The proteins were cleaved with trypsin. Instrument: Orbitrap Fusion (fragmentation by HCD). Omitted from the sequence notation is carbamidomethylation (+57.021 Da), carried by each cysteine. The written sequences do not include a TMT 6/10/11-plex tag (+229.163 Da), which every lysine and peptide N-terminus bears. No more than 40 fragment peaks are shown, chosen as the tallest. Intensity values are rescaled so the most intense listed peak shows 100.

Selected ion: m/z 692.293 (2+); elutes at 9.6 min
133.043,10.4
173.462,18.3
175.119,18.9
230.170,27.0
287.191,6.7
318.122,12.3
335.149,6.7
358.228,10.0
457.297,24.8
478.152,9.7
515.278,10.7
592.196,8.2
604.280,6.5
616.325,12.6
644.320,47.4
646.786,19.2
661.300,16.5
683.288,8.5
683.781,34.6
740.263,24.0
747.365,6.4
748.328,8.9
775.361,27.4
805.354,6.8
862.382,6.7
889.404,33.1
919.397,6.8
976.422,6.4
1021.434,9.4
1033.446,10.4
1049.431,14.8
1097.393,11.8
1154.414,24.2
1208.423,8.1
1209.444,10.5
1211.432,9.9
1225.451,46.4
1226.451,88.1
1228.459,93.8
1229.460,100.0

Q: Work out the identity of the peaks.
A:
* 133.043 = imm. C(cam)
* 175.119 = y1
* 230.170 = cleaved tag
* 287.191 = b1
* 318.122 = y2-NH3
* 335.149 = y2
* 478.152 = y3-NH3
* 515.278 = b4
* 592.196 = y4-NH3
* 616.325 = a5
* 644.320 = b5
* 683.288 = p-H2O++
* 683.781 = p-NH3++
* 740.263 = y5
* 747.365 = a6
* 775.361 = b6
* 889.404 = b7
* 1021.434 = a8
* 1049.431 = b8
* 1097.393 = y9

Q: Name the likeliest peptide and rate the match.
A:
- GGGNEMNCCR (prob. 99%)

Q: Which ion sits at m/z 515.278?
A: It is b4 at m/z 515.278: the first 4 residues (GGGN), charge 1+.